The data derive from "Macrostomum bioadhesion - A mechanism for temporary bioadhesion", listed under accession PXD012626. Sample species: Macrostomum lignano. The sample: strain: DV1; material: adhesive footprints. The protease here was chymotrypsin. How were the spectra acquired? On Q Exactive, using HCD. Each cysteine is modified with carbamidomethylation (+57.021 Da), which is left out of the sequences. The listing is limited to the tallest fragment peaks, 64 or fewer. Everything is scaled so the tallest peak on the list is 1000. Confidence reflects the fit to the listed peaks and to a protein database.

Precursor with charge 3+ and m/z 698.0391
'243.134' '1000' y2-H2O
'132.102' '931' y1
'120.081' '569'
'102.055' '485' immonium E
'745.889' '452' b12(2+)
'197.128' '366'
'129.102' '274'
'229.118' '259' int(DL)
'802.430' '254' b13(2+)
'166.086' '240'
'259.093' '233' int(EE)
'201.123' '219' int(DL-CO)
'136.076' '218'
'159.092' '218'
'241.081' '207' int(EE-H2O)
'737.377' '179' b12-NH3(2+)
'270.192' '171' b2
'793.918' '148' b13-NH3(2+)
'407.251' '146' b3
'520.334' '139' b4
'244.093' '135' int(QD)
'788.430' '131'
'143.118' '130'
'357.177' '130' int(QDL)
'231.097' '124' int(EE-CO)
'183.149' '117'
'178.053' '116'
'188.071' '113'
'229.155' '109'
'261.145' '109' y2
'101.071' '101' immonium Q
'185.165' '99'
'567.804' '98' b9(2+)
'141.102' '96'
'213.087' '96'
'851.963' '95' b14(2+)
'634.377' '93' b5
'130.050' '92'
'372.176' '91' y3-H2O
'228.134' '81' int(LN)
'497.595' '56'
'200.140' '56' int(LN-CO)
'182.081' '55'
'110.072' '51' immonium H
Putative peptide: RLHLNKEQDLNEIVEEL
How sure: 99%
PTMs: none
Calculated mass: 2091.0960 Da
Precursor error: -0.3 ppm
Explained intensity: 66%
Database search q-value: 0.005
Neutral mass: 2091.095 Da
Residues whose order the peaks leave open: R1-L2, K6-D9, L10-E12